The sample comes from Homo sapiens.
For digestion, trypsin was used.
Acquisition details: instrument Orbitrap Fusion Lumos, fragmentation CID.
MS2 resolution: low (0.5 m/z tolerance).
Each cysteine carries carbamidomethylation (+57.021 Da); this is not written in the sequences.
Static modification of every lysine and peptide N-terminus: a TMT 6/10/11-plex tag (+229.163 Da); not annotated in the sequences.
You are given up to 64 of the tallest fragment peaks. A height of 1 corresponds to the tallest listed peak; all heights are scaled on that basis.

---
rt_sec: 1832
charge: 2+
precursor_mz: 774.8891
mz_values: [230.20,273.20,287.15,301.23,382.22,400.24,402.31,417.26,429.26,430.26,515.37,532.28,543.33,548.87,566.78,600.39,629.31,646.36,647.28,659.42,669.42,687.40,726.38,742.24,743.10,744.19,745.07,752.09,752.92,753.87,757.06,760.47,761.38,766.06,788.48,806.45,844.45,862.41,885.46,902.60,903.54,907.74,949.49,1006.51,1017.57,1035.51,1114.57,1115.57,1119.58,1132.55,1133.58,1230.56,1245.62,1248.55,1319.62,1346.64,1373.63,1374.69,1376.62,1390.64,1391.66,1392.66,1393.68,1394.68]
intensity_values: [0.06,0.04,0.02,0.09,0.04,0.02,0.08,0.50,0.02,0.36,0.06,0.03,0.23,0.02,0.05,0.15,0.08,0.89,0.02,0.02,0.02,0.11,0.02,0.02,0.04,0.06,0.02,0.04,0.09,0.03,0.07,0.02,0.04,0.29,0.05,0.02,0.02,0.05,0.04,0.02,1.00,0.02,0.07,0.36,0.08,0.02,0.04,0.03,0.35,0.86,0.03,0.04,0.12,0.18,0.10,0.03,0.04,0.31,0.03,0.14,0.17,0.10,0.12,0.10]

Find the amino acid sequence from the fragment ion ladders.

From precursor m/z 774.8891 and charge 2+, the neutral mass comes to 1547.764 Da.

y ladder as read from the C-terminus, with water plus a proton (19.018) as the base:
y? 417.26: +398.24 = residues not identified by this step
y? 532.28: +115.02 = D
y? 646.36: +114.08 = N
y? 761.38: +115.02 = D
y? 862.41: +101.03 = T
y? 949.49: +87.08 = S
y? 1006.51: +57.02 = G
y? 1119.58: +113.07 = L/I
y? 1248.55: +128.97 = E
End of the y ladder to MH+: 300.22 = A with the terminal +229.16

Starting from a proton (1.007), the b series reads from the N-terminus:
b1 301.23: +300.22 = A with the terminal +229.16
b2 430.26: +129.03 = E
b3 543.33: +113.07 = L/I
b4 600.39: +57.06 = G
b5 687.40: +87.01 = S
b6 788.48: +101.08 = T
b7 903.54: +115.06 = D
b8 1017.57: +114.03 = N
b9 1132.55: +114.98 = D
b10 1245.62: +113.07 = L/I
b11 1374.69: +129.07 = E
Final b -> MH+ less water: 156.07 = R

The peptide in the match is AELGSTDNDLER, at 1547.763 Da by calculation. The steps do not tell L from I, so the letters chosen there are not shown by the ladders.

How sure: near certain, 99%
Peak assignments:
m/z 273.20: a1
m/z 287.15: y2-NH3
m/z 301.23: b1
m/z 400.24: y3-NH3
m/z 402.31: a2
m/z 417.26: y3
m/z 430.26: b2
m/z 532.28: y4
m/z 543.33: b3
m/z 600.39: b4
m/z 629.31: y5-NH3
m/z 646.36: y5
m/z 647.28: y5 isotope
m/z 659.42: a5
m/z 669.42: b5-H2O
m/z 687.40: b5
m/z 760.47: a6
m/z 761.38: y6
m/z 766.06: p-H2O 2+
m/z 788.48: b6
m/z 844.45: y7-H2O
m/z 862.41: y7
m/z 885.46: b7-H2O
m/z 903.54: b7
m/z 949.49: y8
m/z 1006.51: y9
m/z 1017.57: b8
m/z 1114.57: b9-H2O
m/z 1119.58: y10
m/z 1132.55: b9
m/z 1133.58: b9 isotope
m/z 1230.56: y11-H2O
m/z 1245.62: b10
m/z 1248.55: y11
m/z 1346.64: a11
m/z 1374.69: b11